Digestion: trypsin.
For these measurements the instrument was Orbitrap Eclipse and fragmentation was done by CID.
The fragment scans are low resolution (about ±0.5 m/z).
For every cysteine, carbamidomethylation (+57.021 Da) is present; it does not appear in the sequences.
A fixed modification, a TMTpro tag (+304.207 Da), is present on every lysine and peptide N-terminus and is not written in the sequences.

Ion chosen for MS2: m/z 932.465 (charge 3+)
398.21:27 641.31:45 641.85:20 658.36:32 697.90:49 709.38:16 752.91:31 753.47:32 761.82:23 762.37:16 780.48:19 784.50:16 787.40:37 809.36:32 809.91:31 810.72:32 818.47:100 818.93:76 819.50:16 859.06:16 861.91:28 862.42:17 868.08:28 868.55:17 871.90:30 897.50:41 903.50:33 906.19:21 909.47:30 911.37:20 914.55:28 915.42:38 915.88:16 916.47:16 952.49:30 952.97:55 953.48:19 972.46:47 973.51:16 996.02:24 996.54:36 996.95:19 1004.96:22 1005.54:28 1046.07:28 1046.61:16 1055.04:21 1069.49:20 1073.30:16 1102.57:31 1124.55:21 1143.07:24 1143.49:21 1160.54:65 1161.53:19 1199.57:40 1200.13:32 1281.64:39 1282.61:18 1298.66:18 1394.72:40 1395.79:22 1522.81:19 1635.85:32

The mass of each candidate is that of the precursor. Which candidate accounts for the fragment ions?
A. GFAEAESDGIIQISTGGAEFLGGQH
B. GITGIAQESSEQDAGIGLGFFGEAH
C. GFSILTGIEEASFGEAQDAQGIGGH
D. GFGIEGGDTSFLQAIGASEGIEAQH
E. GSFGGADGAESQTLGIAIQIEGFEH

A = GFAEAESDGIIQISTGGAEFLGGQH. Compare the matched b and y ions: 15 for A, 2 for B, 3 for C, 0 for D and 3 for E.

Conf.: confident, 99%
What each peak is: 398.21 y4; 641.31 y6-17 or b10^2; 658.36 y6; 709.38 b4; 752.91 b12-18^2; 761.82 b12^2; 780.48 b5; 787.40 y7; 809.36 b13-18^2; 818.47 b13^2; 861.91 b14^2; 903.50 b15-18^2; 909.47 b6; 915.42 y9; 972.46 y10; 973.51 y10+i; 996.02 b18-18^2; 996.54 b7; 1004.96 b18^2; 1069.49 b19^2; 1143.07 b20^2; 1160.54 y12; 1161.53 y12+i; 1199.57 b21^2; 1281.64 b10; 1282.61 b10+i; 1394.72 b11; 1395.79 b11+i; 1522.81 b12; 1635.85 b13